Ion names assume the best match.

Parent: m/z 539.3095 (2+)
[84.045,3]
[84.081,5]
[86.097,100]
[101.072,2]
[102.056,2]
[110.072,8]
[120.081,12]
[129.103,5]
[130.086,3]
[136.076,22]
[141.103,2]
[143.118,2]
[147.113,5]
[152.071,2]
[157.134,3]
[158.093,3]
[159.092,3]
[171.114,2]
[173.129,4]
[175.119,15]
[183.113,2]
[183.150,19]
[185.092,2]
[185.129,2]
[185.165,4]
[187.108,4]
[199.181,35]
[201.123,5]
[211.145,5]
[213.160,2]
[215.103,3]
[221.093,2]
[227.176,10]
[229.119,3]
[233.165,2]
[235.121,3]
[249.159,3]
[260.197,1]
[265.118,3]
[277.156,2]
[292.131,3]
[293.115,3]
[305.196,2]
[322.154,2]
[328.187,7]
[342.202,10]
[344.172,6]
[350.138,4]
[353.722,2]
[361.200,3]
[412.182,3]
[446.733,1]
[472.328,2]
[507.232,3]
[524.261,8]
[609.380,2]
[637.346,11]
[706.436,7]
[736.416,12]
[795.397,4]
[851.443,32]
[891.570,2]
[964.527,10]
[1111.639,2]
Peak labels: y1 +R = 175.119, y2 +W = 361.200, y3 +Y = 524.261, y4 +I = 637.346, y5 +V = 736.416, y6 +D = 851.443, y7 +L = 964.527, b2 +IL = 227.176, b3 +D = 342.202, y1-17 = 158.093, y2-17 = 344.172, y3-17 = 507.232, a2 = 199.181, VI-28 internal = 185.165, DV-28 internal = 187.108, LD-28 internal = 201.123, VI internal = 213.160, DV internal = 215.103, LD internal = 229.119, IY-28 internal = 249.159, IY internal = 277.156, LDV internal = 328.187, immonium L/I = 86.097, immonium Y = 136.076, immonium W = 159.092
Sequence: ILDVIYWR
Match probability: 99%
Formula: C53H80N12O12
Precursor mass error: +2.4 ppm
Share of listed intensity explained: 70%
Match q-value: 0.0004
Protein: Reticulon-like protein (ret-1, Q23188)
Location: 27-34

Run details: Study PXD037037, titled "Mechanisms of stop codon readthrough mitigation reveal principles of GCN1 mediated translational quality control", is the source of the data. The study's record names Caenorhabditis elegans and Homo sapiens. enzyme=trypsin. Recorded with HCD fragmentation (instrument: Q Exactive HF).